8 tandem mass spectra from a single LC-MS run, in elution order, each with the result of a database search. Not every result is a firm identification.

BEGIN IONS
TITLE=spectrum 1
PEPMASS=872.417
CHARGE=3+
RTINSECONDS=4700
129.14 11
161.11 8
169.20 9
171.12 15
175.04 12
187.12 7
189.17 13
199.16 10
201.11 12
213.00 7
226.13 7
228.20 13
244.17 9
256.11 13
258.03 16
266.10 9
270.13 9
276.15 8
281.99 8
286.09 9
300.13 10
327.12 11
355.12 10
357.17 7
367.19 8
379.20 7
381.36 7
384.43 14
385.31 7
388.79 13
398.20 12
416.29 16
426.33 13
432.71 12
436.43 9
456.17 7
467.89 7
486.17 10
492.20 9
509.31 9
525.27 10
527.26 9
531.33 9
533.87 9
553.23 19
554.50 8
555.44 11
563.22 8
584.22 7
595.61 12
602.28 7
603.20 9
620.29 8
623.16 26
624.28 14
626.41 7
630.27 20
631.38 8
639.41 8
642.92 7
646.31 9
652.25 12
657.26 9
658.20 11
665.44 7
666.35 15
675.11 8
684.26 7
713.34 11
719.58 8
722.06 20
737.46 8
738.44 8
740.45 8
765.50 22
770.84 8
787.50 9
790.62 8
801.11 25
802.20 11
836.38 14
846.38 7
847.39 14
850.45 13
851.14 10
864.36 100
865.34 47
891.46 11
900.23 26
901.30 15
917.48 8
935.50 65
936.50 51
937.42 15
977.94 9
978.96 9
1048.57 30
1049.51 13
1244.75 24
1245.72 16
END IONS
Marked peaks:
a2: 161.11
b2-H2O: 171.12
y1: 175.04
b2: 189.17
b3: 276.15
y3-H2O: 381.36
y7²⁺: 384.43
b5-H2O: 416.29
y4: 486.17
b6: 563.22
b7-H2O: 602.28
b7: 620.29
y6: 630.27
y6 M+1: 631.38
y15-H3PO4²⁺: 765.50
y14²⁺: 770.84
y16-H3PO4²⁺: 801.11
y8-H2O: 846.38
y8-NH3: 847.39
y8: 864.36
y8 M+1: 865.34
b10: 917.48
y9: 935.50
y10: 1048.57
y10 M+1: 1049.51
y12: 1244.75
y12 M+1: 1245.72
Peptide candidates: {"TSSSAEGVVVASES(+79.97)PVIAPHGSSHSR": "70%", "TSSSAEGVVVAS(+79.97)ESPVIAPHGSSHSR": "25%"}
Positional isomers that this scan does not fully resolve.

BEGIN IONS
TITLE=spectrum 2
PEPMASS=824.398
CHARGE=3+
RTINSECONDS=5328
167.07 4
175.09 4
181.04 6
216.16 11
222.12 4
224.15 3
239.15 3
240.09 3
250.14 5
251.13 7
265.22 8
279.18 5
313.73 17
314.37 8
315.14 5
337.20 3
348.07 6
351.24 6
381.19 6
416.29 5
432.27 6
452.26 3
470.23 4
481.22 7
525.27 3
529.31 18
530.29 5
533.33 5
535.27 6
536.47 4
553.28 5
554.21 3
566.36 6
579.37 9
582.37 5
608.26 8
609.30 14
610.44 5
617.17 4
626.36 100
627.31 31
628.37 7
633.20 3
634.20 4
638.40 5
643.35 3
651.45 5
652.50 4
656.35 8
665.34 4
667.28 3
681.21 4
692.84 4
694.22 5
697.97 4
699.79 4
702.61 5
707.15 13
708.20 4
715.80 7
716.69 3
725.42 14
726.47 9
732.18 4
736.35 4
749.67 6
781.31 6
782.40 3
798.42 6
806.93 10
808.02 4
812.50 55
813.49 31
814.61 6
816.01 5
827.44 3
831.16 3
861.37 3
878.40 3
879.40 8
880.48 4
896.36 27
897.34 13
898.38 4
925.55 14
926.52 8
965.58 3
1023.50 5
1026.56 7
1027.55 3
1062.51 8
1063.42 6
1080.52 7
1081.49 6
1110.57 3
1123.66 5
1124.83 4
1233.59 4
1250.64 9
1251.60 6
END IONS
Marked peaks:
y1: 175.09
b2: 216.16
y5²⁺: 265.22
y6²⁺: 313.73
b4: 416.29
y4: 432.27
y5: 529.31
y5 M+1: 530.29
b5-H2O: 535.27
b5: 553.28
y6-H2O: 608.26
y6-NH3: 609.30
y6-NH3 M+1: 610.44
y6: 626.36
y6 M+1: 627.31
b6: 667.28
y7: 725.42
y8: 812.50
y8 M+1: 813.49
b8-H2O: 878.40
b8-NH3: 879.40
b8-NH3 M+1: 880.48
b8: 896.36
b8 M+1: 897.34
y9: 925.55
y9 M+1: 926.52
y10: 1026.56
y10 M+1: 1027.55
b10-H2O: 1062.51
b10: 1080.52
b10 M+1: 1081.49
y11: 1123.66
y11 M+1: 1124.83
Peptide candidates: {"TNVTHNNDPSTS(+79.97)PTISVPPGVTR": "55%", "TNVTHNNDPST(+79.97)SPTISVPPGVTR": "25%", "TNVTHNNDPS(+79.97)TSPTISVPPGVTR": "20%"}
Positional isomers that this scan does not fully resolve.

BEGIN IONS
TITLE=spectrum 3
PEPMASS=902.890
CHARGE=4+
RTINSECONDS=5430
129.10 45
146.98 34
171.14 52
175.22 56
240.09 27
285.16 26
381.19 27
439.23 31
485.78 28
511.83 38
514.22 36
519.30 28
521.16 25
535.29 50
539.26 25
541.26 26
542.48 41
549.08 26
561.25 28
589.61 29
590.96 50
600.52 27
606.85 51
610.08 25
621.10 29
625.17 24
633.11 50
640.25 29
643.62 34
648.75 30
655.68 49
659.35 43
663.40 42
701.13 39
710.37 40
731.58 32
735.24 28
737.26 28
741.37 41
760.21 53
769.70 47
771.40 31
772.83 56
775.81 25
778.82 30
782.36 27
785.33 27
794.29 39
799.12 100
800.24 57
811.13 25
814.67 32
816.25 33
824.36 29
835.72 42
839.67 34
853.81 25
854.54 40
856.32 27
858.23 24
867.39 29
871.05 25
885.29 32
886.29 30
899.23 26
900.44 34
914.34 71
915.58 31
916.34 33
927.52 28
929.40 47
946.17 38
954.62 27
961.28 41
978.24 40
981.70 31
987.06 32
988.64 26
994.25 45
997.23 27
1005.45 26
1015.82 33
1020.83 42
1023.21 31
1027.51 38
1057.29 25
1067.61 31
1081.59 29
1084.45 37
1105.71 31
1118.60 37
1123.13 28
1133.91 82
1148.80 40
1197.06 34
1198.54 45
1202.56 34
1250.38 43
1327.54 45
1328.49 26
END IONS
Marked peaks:
b2: 171.14
y1: 175.22
b3-H3PO4: 240.09
b7: 710.37
y7-NH3: 782.36
y23³⁺: 853.81
b17-H3PO4²⁺: 856.32
y16²⁺: 900.44
y8: 914.34
y18-H2O²⁺: 1005.45
y9: 1027.51
y10: 1084.45
y11: 1198.54
y12: 1327.54
y12 M+1: 1328.49
Peptide candidates: {"IGS(+79.97)SADVIRADDDVSNNDEEVENGLDHGNSNDR": "40%", "IGSS(+79.97)ADVIRADDDVSNNDEEVENGLDHGNSNDR": "40%", "IGSSADVIRADDDVS(+79.97)NNDEEVENGLDHGNSNDR": "10%"}
Positional isomers that this scan does not fully resolve.

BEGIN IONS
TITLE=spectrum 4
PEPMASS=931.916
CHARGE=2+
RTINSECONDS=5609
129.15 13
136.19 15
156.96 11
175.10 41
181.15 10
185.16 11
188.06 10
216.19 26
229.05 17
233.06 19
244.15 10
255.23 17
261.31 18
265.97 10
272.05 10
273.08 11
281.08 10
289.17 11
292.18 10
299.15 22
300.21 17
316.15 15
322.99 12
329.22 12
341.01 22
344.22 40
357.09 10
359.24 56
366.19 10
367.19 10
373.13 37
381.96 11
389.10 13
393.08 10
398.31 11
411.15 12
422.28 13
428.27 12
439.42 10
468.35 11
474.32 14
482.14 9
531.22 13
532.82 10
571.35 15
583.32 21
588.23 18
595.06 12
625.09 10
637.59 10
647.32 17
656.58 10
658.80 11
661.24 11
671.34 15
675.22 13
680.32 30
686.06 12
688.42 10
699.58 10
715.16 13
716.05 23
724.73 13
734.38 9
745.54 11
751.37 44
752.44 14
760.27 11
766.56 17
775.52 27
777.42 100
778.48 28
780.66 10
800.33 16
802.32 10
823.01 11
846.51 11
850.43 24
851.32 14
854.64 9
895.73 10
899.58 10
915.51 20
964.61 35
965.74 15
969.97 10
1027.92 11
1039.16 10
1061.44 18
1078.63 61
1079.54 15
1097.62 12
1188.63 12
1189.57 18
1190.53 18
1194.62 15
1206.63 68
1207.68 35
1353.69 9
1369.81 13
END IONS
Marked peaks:
Imm-Y: 136.19
y1: 175.10
a2: 188.06
b2: 216.19
b3-H3PO4: 299.15
y3: 359.24
y4: 474.32
y5: 588.23
y6: 751.37
y6 M+1: 752.44
y7: 850.43
y7 M+1: 851.32
y8: 964.61
y8 M+1: 965.74
y9: 1078.63
y9 M+1: 1079.54
y10-NH3: 1189.57
y10: 1206.63
y10 M+1: 1207.68
Peptide candidates: {"NTT(+79.97)PYQNNVYNDAIR": "95%"}
Mods: phosphorylation on T3; Bond coverage: 10 of 14; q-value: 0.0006; Order not shown by the fragments: N1-T2, T3-Y5, A13-I14

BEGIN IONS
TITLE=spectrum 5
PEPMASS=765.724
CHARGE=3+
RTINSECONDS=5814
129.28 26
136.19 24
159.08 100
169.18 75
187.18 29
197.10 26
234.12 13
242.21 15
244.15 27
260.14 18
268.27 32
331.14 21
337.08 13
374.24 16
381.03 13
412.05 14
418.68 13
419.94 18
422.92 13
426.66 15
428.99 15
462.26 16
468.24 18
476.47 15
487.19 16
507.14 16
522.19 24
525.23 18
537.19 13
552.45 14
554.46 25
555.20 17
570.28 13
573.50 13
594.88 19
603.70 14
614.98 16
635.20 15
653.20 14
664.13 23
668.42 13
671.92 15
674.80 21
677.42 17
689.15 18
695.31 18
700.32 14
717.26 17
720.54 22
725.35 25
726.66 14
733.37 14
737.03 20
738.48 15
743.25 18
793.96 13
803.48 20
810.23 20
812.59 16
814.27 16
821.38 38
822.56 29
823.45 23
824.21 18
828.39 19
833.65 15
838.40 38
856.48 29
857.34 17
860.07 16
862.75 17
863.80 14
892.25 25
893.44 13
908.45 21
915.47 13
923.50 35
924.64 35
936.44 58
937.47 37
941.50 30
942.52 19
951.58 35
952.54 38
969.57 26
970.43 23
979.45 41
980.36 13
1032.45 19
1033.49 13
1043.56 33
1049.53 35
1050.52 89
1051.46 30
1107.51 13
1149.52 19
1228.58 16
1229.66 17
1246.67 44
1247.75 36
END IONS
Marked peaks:
b2²⁺: 136.19
y2: 244.15
y3: 331.14
b8-H3PO4²⁺: 419.94
b4-H2O: 468.24
b9-H3PO4²⁺: 476.47
b5-H2O: 635.20
b5: 653.20
b6-H3PO4: 668.42
b7-H3PO4: 725.35
parent-H3PO4³⁺: 733.37
y15²⁺: 737.03
y8: 821.38
b8-H3PO4: 838.40
y18-H3PO4²⁺: 856.48
a8: 908.45
b8: 936.44
b8 M+1: 937.47
b9-H3PO4: 951.58
y10: 979.45
y10 M+1: 980.36
b9-NH3: 1032.45
b9-NH3 M+1: 1033.49
b9: 1049.53
y11: 1050.52
y11 M+1: 1051.46
y12: 1149.52
y13: 1246.67
y13 M+1: 1247.75
Peptide candidates: {"RNQSS(+79.97)LGLIPVASATSNTSSPK": "55%", "RNQS(+79.97)SLGLIPVASATSNTSSPK": "40%"}
Positional isomers that this scan does not fully resolve.

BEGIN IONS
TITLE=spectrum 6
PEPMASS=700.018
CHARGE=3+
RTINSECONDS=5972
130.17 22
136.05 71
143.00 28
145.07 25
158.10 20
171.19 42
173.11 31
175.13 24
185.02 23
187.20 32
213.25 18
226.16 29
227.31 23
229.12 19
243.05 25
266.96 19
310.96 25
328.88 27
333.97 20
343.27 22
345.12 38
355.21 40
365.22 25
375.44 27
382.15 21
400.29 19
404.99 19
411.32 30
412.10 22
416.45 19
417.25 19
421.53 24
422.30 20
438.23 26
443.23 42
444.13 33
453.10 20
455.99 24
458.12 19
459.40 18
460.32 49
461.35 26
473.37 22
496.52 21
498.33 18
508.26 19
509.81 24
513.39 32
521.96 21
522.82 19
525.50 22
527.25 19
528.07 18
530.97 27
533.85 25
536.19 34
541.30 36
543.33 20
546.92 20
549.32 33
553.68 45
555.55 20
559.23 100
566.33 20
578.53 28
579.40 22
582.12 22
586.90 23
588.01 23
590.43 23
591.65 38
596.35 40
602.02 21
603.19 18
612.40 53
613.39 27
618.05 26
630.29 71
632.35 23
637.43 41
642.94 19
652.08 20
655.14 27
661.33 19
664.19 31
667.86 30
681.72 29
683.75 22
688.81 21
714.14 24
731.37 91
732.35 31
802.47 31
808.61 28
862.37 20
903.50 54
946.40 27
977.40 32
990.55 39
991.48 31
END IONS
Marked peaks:
b2: 171.19
y1: 175.13
y4: 460.32
b10²⁺: 498.33
y5-H2O: 541.30
b6: 543.33
b12-H3PO4²⁺: 549.32
y5: 559.23
y6-H2O or b7-H2O: 612.40
y6 or b7: 630.29
y7: 731.37
y7 M+1: 732.35
y8: 802.47
y9: 903.50
y10: 990.55
y10 M+1: 991.48
Peptide candidates: {"VATTAVSPS(+79.97)TISTATAVNNGR": "35%", "VATTAVS(+79.97)PSTISTATAVNNGR": "30%", "VATTAVSPST(+79.97)ISTATAVNNGR": "25%"}
Positional isomers that this scan does not fully resolve.

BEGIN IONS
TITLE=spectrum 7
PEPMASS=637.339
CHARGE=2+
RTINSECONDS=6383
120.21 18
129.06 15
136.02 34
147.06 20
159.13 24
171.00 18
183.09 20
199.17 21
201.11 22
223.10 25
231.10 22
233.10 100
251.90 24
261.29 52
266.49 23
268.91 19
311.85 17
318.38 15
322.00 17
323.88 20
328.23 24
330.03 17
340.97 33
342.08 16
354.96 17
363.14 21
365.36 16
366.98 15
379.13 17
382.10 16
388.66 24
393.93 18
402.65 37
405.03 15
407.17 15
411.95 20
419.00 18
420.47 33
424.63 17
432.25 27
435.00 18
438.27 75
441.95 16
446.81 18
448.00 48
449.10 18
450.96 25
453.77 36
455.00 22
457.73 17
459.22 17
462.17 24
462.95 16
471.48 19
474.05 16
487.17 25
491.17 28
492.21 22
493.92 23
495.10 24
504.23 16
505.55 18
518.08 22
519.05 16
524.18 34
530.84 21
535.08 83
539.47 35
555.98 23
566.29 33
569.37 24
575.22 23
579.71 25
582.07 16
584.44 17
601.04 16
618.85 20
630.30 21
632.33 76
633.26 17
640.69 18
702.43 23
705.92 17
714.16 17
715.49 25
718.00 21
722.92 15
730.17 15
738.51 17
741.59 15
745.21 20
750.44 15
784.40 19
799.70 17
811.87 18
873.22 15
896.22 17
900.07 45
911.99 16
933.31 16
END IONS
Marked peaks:
y1: 147.06
a2: 233.10
y3: 340.97
y4: 438.27
y5: 535.08
y6: 632.33
y6 M+1: 633.26
y8: 900.07
b8: 933.31
Peptide candidates: {"LFIST(+79.97)PPPPPK": "90%", "LFIS(+79.97)TPPPPPK": "10%"}
Positional isomers that this scan does not fully resolve.
Mods: phosphorylation on T5; Bond coverage: 6 of 10; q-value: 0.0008; Order not shown by the fragments: L1-I3, S4-T5

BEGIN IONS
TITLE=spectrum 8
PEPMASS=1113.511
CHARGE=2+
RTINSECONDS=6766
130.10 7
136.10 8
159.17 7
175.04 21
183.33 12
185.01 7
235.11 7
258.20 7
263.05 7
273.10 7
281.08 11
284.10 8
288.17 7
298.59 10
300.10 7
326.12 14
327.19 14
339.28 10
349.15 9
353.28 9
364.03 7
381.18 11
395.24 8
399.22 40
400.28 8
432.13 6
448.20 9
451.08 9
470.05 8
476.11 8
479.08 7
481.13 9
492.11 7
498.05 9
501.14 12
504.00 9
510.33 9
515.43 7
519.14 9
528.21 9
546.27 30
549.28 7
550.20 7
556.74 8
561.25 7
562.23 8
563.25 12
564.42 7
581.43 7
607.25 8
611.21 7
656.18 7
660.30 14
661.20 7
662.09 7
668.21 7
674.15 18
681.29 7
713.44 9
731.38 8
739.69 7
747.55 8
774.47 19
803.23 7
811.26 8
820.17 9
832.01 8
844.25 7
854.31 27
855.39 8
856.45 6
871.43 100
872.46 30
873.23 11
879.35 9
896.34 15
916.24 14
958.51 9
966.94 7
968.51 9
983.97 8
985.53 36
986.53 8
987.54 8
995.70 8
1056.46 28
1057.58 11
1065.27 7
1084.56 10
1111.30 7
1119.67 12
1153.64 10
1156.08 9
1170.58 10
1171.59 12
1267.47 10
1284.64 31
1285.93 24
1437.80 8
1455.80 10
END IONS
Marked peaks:
y1: 175.04
b2-H2O: 263.05
b2: 281.08
b3-H3PO4: 284.10
y2: 288.17
b3-H2O: 364.03
b4-H3PO4: 399.22
b4-H3PO4 M+1: 400.28
y4: 432.13
b4-H2O: 479.08
y5 or b5-H3PO4: 546.27
y6: 660.30
y6 M+1: 661.20
b7-H3PO4: 731.38
y7: 774.47
b7-H2O: 811.26
y8-NH3: 854.31
y8-NH3 M+1: 855.39
y8: 871.43
y8 M+1: 872.46
b9-H3PO4: 958.51
y9-NH3: 968.51
y9: 985.53
y9 M+1: 986.53
b9 or y10: 1056.46
y11: 1170.58
y12: 1284.64
Peptide candidates: {"S(+79.97)LTDFQGLNNANPNNNGSLR": "90%", "SLT(+79.97)DFQGLNNANPNNNGSLR": "10%"}
Positional isomers that this scan does not fully resolve.
Mods: phosphorylation on S1; Bond coverage: 10 of 19; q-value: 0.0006; Order not shown by the fragments: S1-L2, T3-L8, N10-A11, G17-S18

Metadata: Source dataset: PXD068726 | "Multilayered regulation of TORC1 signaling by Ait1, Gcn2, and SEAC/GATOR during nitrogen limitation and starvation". Source organism: Saccharomyces cerevisiae. Protein cleavage by trypsin. Run on Orbitrap Fusion Lumos. Expect fragment mass errors of up to 0.5 m/z.